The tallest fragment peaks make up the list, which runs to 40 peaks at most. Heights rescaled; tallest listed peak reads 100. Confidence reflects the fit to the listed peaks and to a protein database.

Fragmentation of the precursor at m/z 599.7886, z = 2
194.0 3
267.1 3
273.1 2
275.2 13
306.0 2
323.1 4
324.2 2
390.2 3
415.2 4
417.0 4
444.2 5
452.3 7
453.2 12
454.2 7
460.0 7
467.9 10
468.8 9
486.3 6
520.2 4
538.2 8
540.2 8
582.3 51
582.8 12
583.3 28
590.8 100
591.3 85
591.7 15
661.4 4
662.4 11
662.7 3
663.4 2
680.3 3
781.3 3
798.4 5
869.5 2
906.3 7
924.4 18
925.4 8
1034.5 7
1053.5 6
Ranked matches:
1) EAEAHAAEDKK - firm
Theoretical neutral mass: 1197.5626 Da
Explained intensity: 39%
Backbone bonds with an ion: 6 of 10
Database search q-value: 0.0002
From protein: Chaperone protein DnaK (dnaK, A0A1E7YMD0)
Protein positions: 518-528
Organism: Acidithiobacillus caldus
Neutral mass: 1197.563 Da
Ions assigned: 275.2 (y2), 390.2 (y3), 661.4 (y6), 798.4 (y7), 869.5 (y8), 538.2 (b5), 680.3 (b7), 924.4 (b9), 520.2 (b5-H2O), 662.4 (b7-H2O), 906.3 (b9-H2O), 1034.5 (b10-H2O), 590.8 (parent-H2O^2), 925.4 (b9+i)

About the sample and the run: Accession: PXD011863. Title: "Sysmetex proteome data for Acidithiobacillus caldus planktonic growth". The analysed material came from Acidithiobacillus caldus. Conditions of this sample: material: planktonic cells. Protein cleavage by trypsin. The experiment used LTQ Orbitrap Elite as its mass spectrometer. Fragment tolerance: 0.5 m/z.